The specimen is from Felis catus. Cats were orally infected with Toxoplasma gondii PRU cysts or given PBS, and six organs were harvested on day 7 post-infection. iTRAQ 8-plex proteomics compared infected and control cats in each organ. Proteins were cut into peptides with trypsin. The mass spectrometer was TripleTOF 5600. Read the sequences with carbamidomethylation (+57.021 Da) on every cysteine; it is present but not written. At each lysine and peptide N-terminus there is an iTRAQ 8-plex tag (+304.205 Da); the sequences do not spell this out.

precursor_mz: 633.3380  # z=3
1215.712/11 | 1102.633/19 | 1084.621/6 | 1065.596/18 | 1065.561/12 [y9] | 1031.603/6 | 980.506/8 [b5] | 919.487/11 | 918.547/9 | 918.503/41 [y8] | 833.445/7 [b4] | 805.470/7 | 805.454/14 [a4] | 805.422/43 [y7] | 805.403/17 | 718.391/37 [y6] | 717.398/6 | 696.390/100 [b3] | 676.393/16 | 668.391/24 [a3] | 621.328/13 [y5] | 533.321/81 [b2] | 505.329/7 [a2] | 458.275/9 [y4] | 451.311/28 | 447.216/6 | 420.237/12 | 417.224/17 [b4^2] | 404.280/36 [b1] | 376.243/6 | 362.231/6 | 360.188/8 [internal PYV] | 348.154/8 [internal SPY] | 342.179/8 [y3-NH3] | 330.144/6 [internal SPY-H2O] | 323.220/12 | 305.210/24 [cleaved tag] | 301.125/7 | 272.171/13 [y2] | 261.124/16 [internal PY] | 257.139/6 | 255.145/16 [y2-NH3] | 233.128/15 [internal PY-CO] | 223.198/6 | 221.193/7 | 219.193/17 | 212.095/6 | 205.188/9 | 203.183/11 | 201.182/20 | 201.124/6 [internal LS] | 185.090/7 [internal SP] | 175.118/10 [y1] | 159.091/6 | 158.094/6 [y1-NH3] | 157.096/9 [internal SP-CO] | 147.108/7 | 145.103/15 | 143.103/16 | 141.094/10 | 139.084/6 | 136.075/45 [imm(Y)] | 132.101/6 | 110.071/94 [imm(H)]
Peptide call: VEYHFLSPYVSPR
Match probability: 99%
Next best: none close
Monoisotopic mass: 1897.0041 Da
Share of listed intensity explained: 68%
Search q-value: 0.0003
Precursor neutral mass: 1896.992 Da
Residues the ladder does not order: V10-S11